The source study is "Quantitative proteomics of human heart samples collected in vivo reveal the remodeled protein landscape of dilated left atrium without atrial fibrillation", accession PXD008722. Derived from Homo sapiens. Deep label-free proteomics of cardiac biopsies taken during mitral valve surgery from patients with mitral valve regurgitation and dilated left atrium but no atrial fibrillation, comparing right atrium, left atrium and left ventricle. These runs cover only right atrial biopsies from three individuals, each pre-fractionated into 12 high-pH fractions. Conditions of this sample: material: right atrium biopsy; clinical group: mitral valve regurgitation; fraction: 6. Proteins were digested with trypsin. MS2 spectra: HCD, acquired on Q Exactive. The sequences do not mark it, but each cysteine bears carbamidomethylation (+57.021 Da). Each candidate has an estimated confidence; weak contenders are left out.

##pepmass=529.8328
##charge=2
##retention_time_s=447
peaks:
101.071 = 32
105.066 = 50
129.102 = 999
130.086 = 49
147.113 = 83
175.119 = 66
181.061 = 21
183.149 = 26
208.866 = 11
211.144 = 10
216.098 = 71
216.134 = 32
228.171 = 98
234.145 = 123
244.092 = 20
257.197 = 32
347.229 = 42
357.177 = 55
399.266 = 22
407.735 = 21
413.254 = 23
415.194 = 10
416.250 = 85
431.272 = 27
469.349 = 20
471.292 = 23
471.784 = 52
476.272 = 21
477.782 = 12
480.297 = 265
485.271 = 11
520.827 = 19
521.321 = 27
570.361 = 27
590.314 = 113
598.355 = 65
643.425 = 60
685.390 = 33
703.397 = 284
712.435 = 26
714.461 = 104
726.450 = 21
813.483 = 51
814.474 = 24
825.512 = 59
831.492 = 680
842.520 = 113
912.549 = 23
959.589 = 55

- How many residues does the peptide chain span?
  9 residues long.

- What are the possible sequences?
  1. VKKLNEISK, probability 0.99

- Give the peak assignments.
  y1-H2O = 129.102, y7 = 831.492, y6 = 703.397, y8^2 = 480.297, y2 = 234.145, y5 = 590.314, b2 = 228.171, y7^2 = 416.250, y1 = 147.113, b7 = 825.512, y8 = 959.589, internal-LNE = 357.177, y8-NH3^2 = 471.784, y7-H2O = 813.483, y1-NH3 = 130.086, y3 = 347.229, y6-H2O = 685.390, internal-KK = 257.197, y2-H2O = 216.134, p-NH3^2 = 521.321, b6 = 712.435, b8 = 912.549, y8-H2O^2 = 471.292, y4 = 476.272, y7-NH3^2 = 407.735, b4 = 469.349, internal-NE = 244.092, p-H2O^2 = 520.827, internal-KLNE = 485.271, b2-NH3 = 211.144
Apparently also in the isolation window: SQQALVQKR (2+, m/z 529.31): y1 = 175.119, b2 = 216.098, b4 = 415.194, y3 = 431.272, y5 = 643.425, y6 = 714.461, y7 = 842.520